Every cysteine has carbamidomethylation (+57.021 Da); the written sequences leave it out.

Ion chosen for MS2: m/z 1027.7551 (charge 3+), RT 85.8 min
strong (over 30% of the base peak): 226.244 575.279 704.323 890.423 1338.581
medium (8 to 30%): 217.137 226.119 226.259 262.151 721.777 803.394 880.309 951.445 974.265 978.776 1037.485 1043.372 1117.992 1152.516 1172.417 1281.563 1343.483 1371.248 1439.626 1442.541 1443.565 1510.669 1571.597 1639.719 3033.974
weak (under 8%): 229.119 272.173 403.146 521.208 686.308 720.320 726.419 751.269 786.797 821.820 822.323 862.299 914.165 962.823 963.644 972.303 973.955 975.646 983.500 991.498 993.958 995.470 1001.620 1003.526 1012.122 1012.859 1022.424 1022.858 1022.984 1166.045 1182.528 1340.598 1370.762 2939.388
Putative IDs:
1. M(+15.99)LEMDDEYEGNVEATGEDFSVEPTDSR: 65%
2. MLEM(+15.99)DDEYEGNVEATGEDFSVEPTDSR: 35%
Measured neutral mass: 3080.243 Da
Matched peaks (best match): 229.119: internal-VE, 262.151: y2+, 403.146: internal-TGED, 521.208: b4+, 575.279: y5+, 686.308: y6-H2O+, 704.323: y6+, 720.320: y13++, 751.269: b6+, 803.394: y7+, 862.299: b7-H2O+, 880.309: b7+, 890.423: y8+, 1037.485: y9+, 1043.372: b8+, 1152.516: y10+, 1172.417: b9+, 1281.563: y11+, 1338.581: y12+, 1343.483: b11+, 1439.626: y13+, 1442.541: b12+, 1510.669: y14+, 1571.597: b13+, 1639.719: y15+

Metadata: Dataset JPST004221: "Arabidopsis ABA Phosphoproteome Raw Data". The biological source of the sample is Arabidopsis thaliana. Sample conditions: strain: Col-0; genotype: wild type; material: shoot; treatment: abscisic acid (ABA); dose: 50 µM; time: 90 min; extract: phosphopeptide enrichment (HAMMOC). Digestion: trypsin. The instrument in this experiment was Q Exactive; ions were fragmented by HCD.